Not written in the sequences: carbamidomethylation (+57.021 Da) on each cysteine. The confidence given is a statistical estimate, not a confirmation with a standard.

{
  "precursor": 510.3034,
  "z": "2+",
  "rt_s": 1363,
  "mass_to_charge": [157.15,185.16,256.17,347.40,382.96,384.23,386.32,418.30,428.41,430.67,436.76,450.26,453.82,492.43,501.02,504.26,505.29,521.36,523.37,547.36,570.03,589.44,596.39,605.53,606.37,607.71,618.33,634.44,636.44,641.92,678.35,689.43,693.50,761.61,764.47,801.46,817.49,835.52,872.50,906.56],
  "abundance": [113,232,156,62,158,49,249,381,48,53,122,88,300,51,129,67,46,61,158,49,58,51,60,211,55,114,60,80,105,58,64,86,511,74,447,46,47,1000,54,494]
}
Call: IAAAGLHPAAK [99%]
PTMs: none
Chemical formula: C46H78N14O12
Monoisotopic mass: 1018.5924 Da
Precursor mass error: -0.1 ppm
Intensity explained: 74%
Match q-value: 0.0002
Precursor neutral mass: 1018.592 Da
Labelled peaks: 157.15 -> a2+, 185.16 -> b2+, 256.17 -> b3+, 347.40 -> y7++, 382.96 -> y8++, 384.23 -> b5+, 386.32 -> y4+, 418.30 -> y9++, 453.82 -> y10++, 523.37 -> y5+, 618.33 -> y6-H2O+, 634.44 -> b7+, 636.44 -> y6+, 693.50 -> y7+, 764.47 -> y8+, 817.49 -> y9-H2O+, 835.52 -> y9+, 906.56 -> y10+

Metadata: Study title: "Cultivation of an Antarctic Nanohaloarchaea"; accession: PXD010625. The sample: run type: fraction series; organism: Candidatus Nanohaloarchaeum antarcticus with Halorubrum lacusprofundi (enrichment co-culture); material: cells (whole cell protein extract); extract: SDS-PAGE gel slice, in-gel trypsin digest; fraction: gel slice below 52 kDa. Digestion was done with trypsin. The experiment used Orbitrap Fusion Lumos as its mass spectrometer. Fragment masses are of low resolution, good to about 0.5 m/z.